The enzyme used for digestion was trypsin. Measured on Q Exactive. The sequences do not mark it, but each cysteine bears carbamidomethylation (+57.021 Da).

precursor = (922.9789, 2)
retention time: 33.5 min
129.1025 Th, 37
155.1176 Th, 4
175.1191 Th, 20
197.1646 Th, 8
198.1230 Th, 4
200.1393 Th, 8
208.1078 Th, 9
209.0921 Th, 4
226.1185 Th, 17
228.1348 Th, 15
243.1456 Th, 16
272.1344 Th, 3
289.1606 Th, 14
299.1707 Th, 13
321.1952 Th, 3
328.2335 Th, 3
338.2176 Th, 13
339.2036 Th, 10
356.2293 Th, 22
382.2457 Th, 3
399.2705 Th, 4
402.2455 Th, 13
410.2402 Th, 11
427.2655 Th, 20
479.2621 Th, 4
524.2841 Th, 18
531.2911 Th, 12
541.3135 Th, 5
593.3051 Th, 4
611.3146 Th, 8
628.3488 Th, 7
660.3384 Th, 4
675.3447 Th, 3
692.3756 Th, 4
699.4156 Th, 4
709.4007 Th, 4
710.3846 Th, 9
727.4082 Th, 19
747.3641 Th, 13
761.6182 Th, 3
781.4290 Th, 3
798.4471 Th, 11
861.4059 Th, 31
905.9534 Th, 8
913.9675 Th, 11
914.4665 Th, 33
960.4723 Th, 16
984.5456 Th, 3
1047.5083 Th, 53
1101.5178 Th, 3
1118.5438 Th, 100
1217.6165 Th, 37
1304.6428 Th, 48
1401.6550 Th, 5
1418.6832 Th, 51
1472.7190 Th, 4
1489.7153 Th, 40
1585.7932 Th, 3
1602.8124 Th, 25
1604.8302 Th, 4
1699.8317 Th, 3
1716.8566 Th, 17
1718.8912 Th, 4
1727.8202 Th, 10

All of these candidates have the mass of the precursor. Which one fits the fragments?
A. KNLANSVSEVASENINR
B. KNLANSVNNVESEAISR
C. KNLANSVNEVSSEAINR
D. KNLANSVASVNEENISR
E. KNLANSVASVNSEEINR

E.

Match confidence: 99%
Peak assignments: 175.1191 (y1) | 289.1606 (y2) | 402.2455 (y3) | 531.2911 (y4) | 660.3384 (y5) | 747.3641 (y6) | 861.4059 (y7) | 960.4723 (y8) | 1047.5083 (y9) | 1118.5438 (y10) | 1217.6165 (y11) | 1304.6428 (y12) | 1418.6832 (y13) | 1489.7153 (y14) | 1602.8124 (y15) | 1716.8566 (y16) | 243.1456 (b2) | 356.2293 (b3) | 427.2655 (b4) | 541.3135 (b5) | 628.3488 (b6) | 727.4082 (b7) | 798.4471 (b8) | 984.5456 (b10) | 272.1344 (y2-NH3) | 1101.5178 (y10-NH3) | 1401.6550 (y13-NH3) | 1472.7190 (y14-NH3) | 1585.7932 (y15-NH3) | 1699.8317 (y16-NH3) | 226.1185 (b2-NH3) | 338.2176 (b3-H2O) | 339.2036 (b3-NH3) | 410.2402 (b4-NH3) | 524.2841 (b5-NH3) | 611.3146 (b6-NH3) | 709.4007 (b7-H2O) | 710.3846 (b7-NH3) | 781.4290 (b8-NH3) | 328.2335 (a3) | 399.2705 (a4) | 699.4156 (a7) | 913.9675 (p-H2O++) | 914.4665 (p-NH3++) | 200.1393 (NL-CO internal) | 228.1348 (NL internal) | 299.1707 (NLA internal)